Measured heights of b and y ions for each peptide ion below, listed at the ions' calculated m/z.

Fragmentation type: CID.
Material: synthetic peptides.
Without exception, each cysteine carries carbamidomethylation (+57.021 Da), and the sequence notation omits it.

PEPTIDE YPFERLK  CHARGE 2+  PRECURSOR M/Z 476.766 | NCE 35
	261.123 = 7 "b2"
	347.171 = 18 "b5²⁺"
	395.235 = 100 "y6²⁺"
	403.713 = 3 "b6²⁺"
	408.192 = 2 "b3"
	416.298 = 6 "y3"
	537.234 = 2 "b4"
	545.341 = 8 "y4"
	692.409 = 42 "y5"
	693.336 = 11 "b5"
	789.462 = 11 "y6"
	806.420 = 4 "b6"

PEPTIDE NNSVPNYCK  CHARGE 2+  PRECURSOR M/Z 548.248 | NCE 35
	229.093 = 11 "b2"
	307.143 = 2 "y2"
	316.125 = 5 "b3"
	415.194 = 14 "b4"
	470.207 = 4 "y3"
	491.227 = 6 "y8²⁺"
	512.246 = 2 "b5"
	681.302 = 100 "y5"
	780.371 = 14 "y6"
	789.353 = 2 "b7"
	867.403 = 22 "y7"
	949.383 = 2 "b8"

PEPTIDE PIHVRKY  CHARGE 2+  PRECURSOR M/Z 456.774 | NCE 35
	182.081 = 2 "y1"
	211.144 = 7 "b2"
	310.176 = 3 "y2"
	348.203 = 10 "b3"
	351.706 = 100 "y5²⁺"
	366.237 = 27 "b6²⁺"
	408.248 = 14 "y6²⁺"
	447.271 = 16 "b4"
	466.277 = 7 "y3"
	565.346 = 24 "y4"
	603.373 = 3 "b5"
	702.405 = 48 "y5"
	731.468 = 2 "b6"
	815.489 = 2 "y6"

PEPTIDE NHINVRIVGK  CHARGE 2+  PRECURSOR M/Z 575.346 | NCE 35
	204.134 = 12 "y2"
	252.109 = 60 "b2"
	286.698 = 1 "y5²⁺"
	289.656 = 2 "b5²⁺"
	303.203 = 9 "y3"
	365.193 = 37 "b3"
	367.706 = 16 "b6²⁺"
	393.253 = 3 "y7²⁺"
	416.287 = 11 "y4"
	424.248 = 13 "b7²⁺"
	449.795 = 5 "y8²⁺"
	473.783 = 35 "b8²⁺"
	479.236 = 7 "b4"
	502.293 = 38 "b9²⁺"
	518.325 = 40 "y9²⁺"
	578.305 = 1 "b5"
	671.456 = 15 "y6"
	734.406 = 8 "b6"
	785.499 = 91 "y7"
	847.490 = 11 "b7"
	898.583 = 100 "y8"
	946.558 = 33 "b8"
	1003.580 = 10 "b9"

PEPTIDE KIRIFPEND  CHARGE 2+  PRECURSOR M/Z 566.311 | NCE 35
	248.088 = 14 "y2"
	377.130 = 2 "y3"
	378.250 = 3 "b6²⁺"
	398.287 = 10 "b3"
	442.771 = 18 "b7²⁺"
	474.183 = 68 "y4"
	499.793 = 35 "b8²⁺"
	502.264 = 2 "y8²⁺"
	511.371 = 10 "b4"
	621.251 = 9 "y5"
	658.440 = 100 "b5"
	734.336 = 4 "y6"
	755.493 = 8 "b6"
	884.535 = 33 "b7"
	890.437 = 9 "y7"
	998.578 = 1 "b8"
	1003.521 = 9 "y8"

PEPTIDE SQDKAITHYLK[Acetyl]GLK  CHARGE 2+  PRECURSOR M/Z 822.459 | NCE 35
	260.197 = 2 "y2"
	317.218 = 12 "y3"
	331.125 = 7 "b3"
	441.227 = 5 "b8²⁺"
	450.769 = 1 "y7²⁺"
	459.220 = 12 "b4"
	487.324 = 20 "y4"
	501.293 = 2 "y8²⁺"
	522.759 = 2 "b9²⁺"
	530.257 = 28 "b5"
	557.835 = 2 "y9²⁺"
	579.301 = 4 "b10²⁺"
	593.353 = 8 "y10²⁺"
	600.408 = 21 "y5"
	643.341 = 35 "b6"
	657.401 = 86 "y11²⁺"
	664.354 = 7 "b11²⁺"
	692.865 = 11 "b12²⁺"
	714.914 = 32 "y12²⁺"
	744.389 = 13 "b7"
	749.407 = 46 "b13²⁺"
	763.471 = 42 "y6"
	778.943 = 75 "y13²⁺"
	881.448 = 17 "b8"
	900.530 = 48 "y7"
	1001.578 = 100 "y8"
	1044.511 = 17 "b9"
	1114.662 = 70 "y9"
	1157.595 = 21 "b10"
	1185.699 = 69 "y10"
	1313.794 = 4 "y11"
	1327.700 = 28 "b11"
	1384.722 = 5 "b12"
	1428.821 = 9 "y12"
	1497.806 = 9 "b13"

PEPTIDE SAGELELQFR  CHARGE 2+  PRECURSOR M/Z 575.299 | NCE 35
	175.119 = 8 "y1"
	216.098 = 8 "b3"
	322.187 = 60 "y2"
	345.140 = 29 "b4"
	403.232 = 9 "y6²⁺"
	450.246 = 55 "y3"
	458.225 = 30 "b5"
	467.753 = 2 "y7²⁺"
	496.264 = 51 "y8²⁺"
	531.783 = 7 "y9²⁺"
	563.330 = 89 "y4"
	587.267 = 12 "b6"
	692.373 = 100 "y5"
	700.351 = 25 "b7"
	805.457 = 85 "y6"
	828.410 = 28 "b8"
	934.499 = 7 "y7"
	975.478 = 10 "b9"
	991.521 = 33 "y8"

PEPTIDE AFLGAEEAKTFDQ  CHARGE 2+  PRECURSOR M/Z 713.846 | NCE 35
	219.113 = 4 "b2"
	262.103 = 13 "y2"
	332.197 = 4 "b3"
	389.218 = 3 "b4"
	409.172 = 4 "y3"
	419.701 = 2 "y7²⁺"
	460.255 = 7 "b5"
	484.222 = 4 "y8²⁺"
	510.219 = 13 "y4"
	519.741 = 2 "y9²⁺"
	548.251 = 8 "y10²⁺"
	583.298 = 6 "b11²⁺"
	589.298 = 13 "b6"
	604.793 = 28 "y11²⁺"
	638.314 = 28 "y5"
	640.812 = 100 "b12²⁺"
	678.328 = 4 "y12²⁺"
	718.341 = 2 "b7"
	789.378 = 21 "b8"
	838.394 = 25 "y7"
	917.473 = 14 "b9"
	967.437 = 26 "y8"
	1018.520 = 10 "b10"
	1038.474 = 7 "y9"
	1095.495 = 27 "y10"
	1165.589 = 25 "b11"
	1208.579 = 5 "y11"
	1280.616 = 87 "b12"

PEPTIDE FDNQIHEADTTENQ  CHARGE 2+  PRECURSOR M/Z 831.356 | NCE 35
	261.119 = 21 "y2"
	390.162 = 14 "y3"
	491.210 = 19 "y4"
	505.204 = 5 "b4"
	579.257 = 2 "y10²⁺"
	586.254 = 5 "b10²⁺"
	592.257 = 14 "y5"
	618.288 = 19 "b5"
	700.308 = 14 "y12²⁺"
	701.299 = 30 "b12²⁺"
	707.284 = 44 "y6"
	755.347 = 14 "b6"
	758.321 = 100 "b13²⁺"
	778.321 = 5 "y7"
	884.390 = 23 "b7"
	955.427 = 67 "b8"
	1044.423 = 53 "y9"
	1070.454 = 51 "b9"
	1157.507 = 12 "y10"
	1171.501 = 58 "b10"
	1272.549 = 33 "b11"
	1401.592 = 79 "b12"
	1515.635 = 19 "b13"